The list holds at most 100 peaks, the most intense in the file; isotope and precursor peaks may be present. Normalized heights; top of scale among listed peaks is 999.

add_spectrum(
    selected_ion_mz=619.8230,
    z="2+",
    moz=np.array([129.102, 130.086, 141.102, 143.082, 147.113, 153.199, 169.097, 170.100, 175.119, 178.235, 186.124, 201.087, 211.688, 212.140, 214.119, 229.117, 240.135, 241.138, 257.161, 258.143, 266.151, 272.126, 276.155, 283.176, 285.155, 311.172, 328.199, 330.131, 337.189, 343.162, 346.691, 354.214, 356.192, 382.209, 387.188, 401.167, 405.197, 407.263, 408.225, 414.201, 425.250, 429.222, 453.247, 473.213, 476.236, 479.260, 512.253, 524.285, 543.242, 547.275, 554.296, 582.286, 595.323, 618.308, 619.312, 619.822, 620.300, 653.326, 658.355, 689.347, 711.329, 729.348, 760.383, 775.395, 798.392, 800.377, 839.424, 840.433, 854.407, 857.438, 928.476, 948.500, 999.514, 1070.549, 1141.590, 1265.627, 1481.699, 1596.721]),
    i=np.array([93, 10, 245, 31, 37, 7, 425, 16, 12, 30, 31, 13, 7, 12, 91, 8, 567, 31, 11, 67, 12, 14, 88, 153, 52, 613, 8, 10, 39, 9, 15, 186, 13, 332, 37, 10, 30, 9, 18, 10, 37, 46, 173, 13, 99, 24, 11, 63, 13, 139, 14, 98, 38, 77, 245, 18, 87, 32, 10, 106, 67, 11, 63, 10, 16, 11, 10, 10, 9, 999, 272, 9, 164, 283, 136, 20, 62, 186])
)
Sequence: PAAAAPAAAAAEEK
Confidence: 99%
Modified residues: none; Molecular formula: C53H87N15O19; Theoretical neutral mass: 1237.6303 Da; Explained intensity: 81%; Cleavages seen: 12 of 13; Source protein: 60S acidic ribosomal protein P0 (LOC113492956, A0A7E5VDX7); Residues: 284-297
Explained peaks: 129.102 = y(1)-H2O | 130.086 = y(1)-NH3 | 141.102 = a(2) | 143.082 = int(AA) | 147.113 = y(1) | 169.097 = b(2) | 170.100 = b(2) M+1 | 201.087 = int(AE) | 212.140 = a(3) | 214.119 = int(AAA) | 240.135 = b(3) | 241.138 = b(3) M+1 | 258.143 = y(2)-H2O | 272.126 = int(AAE) | 276.155 = y(2) | 283.176 = a(4) | 285.155 = int(AAAA) | 311.172 = b(4) | 330.131 = int(AEE) | 343.162 = int(AAAE) | 354.214 = a(5) | 382.209 = b(5) | 387.188 = y(3)-H2O | 401.167 = int(AAEE) | 405.197 = y(3) | 429.222 = y(9)(2+) | 453.247 = int(PAAAAA) | 476.236 = y(4) | 479.260 = b(6) | 547.275 = y(5) | 619.822 = p(2+) | 689.347 = y(7) | 760.383 = y(8) | 839.424 = y(9)-H2O | 840.433 = y(9)-H2O M+1 | 857.438 = y(9) | 928.476 = y(10) | 999.514 = y(11) | 1070.549 = y(12) | 1141.590 = y(13)

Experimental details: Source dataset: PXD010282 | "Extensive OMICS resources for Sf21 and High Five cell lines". The study's record names Spodoptera frugiperda and Trichoplusia ni. The sample: strain: High Five; material: cells; extract: tryptic peptides, high pH reversed-phase prefractionated; method: MaxQuant Andromeda peak list, HCD FTMS. Enzymatic digestion was performed using trypsin. Note that fragments of known charge are reported as if singly charged.